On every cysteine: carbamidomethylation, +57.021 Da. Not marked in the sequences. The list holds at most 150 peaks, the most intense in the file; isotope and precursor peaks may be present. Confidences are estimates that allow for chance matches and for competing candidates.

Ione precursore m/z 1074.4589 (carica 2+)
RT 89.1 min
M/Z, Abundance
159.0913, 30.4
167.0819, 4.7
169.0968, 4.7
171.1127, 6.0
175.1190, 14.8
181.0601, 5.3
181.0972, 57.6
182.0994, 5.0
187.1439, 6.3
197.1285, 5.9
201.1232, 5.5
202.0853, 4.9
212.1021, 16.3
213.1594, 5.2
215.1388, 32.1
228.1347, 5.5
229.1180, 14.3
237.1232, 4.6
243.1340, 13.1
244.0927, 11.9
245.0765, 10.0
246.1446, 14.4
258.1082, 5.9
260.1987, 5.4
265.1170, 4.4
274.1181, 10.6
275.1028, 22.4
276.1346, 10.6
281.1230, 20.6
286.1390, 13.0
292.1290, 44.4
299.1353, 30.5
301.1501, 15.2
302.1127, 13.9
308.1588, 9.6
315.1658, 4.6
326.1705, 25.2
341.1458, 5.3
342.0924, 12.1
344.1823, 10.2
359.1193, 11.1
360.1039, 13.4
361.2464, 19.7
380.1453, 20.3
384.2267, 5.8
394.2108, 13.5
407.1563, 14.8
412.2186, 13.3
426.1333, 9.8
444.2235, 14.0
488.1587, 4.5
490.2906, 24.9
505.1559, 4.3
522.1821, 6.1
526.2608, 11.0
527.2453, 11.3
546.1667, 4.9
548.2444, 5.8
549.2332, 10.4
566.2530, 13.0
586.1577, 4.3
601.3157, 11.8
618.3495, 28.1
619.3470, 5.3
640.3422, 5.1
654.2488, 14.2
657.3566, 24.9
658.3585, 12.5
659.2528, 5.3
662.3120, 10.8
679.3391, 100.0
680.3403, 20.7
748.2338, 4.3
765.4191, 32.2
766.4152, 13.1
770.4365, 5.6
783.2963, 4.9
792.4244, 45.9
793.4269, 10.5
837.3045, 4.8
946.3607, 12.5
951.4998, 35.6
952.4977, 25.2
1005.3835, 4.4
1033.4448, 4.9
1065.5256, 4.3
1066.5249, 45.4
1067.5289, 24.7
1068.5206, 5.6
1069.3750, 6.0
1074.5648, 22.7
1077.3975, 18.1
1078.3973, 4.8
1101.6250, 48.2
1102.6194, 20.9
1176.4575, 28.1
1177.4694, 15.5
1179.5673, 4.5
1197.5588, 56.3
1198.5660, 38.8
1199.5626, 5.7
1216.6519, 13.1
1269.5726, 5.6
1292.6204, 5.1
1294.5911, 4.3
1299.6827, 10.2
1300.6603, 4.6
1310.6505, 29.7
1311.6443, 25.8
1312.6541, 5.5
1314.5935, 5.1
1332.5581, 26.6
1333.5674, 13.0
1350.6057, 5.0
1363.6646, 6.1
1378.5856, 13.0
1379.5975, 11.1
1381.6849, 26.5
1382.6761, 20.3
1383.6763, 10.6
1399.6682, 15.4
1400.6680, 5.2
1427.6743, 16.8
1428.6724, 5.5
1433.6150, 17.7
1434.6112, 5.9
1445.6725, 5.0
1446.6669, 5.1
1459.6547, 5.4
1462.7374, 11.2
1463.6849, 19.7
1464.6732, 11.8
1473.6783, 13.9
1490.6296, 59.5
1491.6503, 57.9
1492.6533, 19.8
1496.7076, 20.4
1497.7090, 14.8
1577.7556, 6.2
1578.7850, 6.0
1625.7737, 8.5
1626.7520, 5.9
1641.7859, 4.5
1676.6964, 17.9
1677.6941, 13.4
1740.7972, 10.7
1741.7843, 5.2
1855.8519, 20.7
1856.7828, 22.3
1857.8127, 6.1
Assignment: AVDWWGTGVVMYEMMCGR (firm)
PTMs: only the fixed ones; Monoisotopic mass: 2146.9097 Da; Mass error: -3.0 ppm; Cleavages seen: 12 of 17; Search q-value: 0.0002; From protein: non-specific serine/threonine protein kinase (DPMN_097458, A0A9D4LBT6); Measured neutral mass: 2146.903 Da; Residues the ladder does not order: A1-V2, G8-V9, M14-G17
Matched peaks:
| m/z | ion |
|---|---|
| 1490.63 | y13 |
| 159.09 | immonium W |
| 1176.46 | y9 |
| 1332.56 | y11 |
| 1077.40 | y8 |
| 1676.70 | y14 |
| 1433.62 | y12 |
| 1177.47 | y9 M+1 |
| 175.12 | y1 |
| 654.25 | y5 |
| 1677.69 | y14 M+1 |
| 1333.57 | y11 M+1 |
| 286.14 | b3 |
| 946.36 | y7 |
| 171.11 | b2 |
| 1434.61 | y12 M+1 |
| 783.30 | y6 |
| 1078.40 | y8 M+1 |
Probable second peptide in the scan: YQDDEDALMDWFQETIK, 2+, precursor 1073.97. Ions: y2 260.20, b2 292.13, y3 361.25, b3 407.16, y4 490.29, b4 522.18, y5 618.35, y6 765.42, y8 1066.52, y9 1197.56, y10 1310.65, y11 1381.68, y12 1496.71

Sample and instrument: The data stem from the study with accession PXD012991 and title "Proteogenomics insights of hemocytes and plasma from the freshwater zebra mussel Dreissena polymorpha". The biological material was derived from Dreissena polymorpha. Proteins run briefly into SDS-PAGE, excised as a single band, trypsin digested; peptides analysed by LC-MS/MS on a Q Exactive HF. Enzymatic digestion was performed using trypsin.